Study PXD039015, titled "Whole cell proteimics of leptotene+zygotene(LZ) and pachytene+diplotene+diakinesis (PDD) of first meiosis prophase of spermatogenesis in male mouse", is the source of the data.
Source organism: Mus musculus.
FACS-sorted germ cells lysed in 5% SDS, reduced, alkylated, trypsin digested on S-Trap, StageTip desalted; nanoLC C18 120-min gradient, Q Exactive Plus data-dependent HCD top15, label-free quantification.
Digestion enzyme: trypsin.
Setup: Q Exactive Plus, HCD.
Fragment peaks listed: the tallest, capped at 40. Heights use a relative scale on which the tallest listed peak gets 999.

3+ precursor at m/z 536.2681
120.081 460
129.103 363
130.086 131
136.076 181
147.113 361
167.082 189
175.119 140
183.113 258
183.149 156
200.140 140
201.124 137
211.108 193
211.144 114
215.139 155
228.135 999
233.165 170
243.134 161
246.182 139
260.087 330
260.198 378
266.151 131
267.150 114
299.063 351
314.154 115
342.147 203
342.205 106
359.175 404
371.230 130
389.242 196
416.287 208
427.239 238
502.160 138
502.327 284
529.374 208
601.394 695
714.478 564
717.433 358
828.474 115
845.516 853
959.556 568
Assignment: EMSGDLEQGMLAVVK 90%
Formula: C67H115N17O24S2 | Monoisotopic mass: 1605.7742 Da | Precursor mass error: +5.1 ppm | Bonds covered: 5 of 14 | From protein: Annexin A11 (Anxa11, P97384) | Position in protein: 411-425 | Protein's organism: Mus musculus
Assignments: 147.113 = y1+, 246.182 = y2+, 416.287 = y4+, 529.374 = y5+, 717.433 = y7+, 129.103 = y1-H2O+, 130.086 = y1-NH3+, 828.474 = y8-NH3+, 502.160 = b5-H2O+